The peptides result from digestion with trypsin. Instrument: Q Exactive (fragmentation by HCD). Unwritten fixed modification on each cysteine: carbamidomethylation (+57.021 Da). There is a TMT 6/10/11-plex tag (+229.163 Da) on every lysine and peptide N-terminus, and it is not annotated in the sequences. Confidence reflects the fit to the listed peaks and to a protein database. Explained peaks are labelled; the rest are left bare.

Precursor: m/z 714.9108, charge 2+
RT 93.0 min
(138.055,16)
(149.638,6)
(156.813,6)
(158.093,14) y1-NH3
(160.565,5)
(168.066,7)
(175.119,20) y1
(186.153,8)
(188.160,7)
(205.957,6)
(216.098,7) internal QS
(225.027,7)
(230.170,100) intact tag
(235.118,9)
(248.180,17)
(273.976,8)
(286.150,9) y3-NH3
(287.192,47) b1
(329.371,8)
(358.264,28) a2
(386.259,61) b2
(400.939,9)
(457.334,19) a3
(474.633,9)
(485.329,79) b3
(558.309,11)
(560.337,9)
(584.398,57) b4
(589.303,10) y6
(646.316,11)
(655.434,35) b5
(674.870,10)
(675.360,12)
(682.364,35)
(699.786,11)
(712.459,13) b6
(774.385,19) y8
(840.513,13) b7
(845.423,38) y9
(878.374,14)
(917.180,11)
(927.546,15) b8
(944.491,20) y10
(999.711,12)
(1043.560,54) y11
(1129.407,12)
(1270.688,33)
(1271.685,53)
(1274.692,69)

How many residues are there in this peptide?
Length: 13 residues.

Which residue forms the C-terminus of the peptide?
Arginine (R).

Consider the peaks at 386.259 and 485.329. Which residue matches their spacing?
The residue matching the gap of 99.070 is valine (V), residue mass 99.068.

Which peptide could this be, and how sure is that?
GVVVAGQSQAGAR (high, 99%)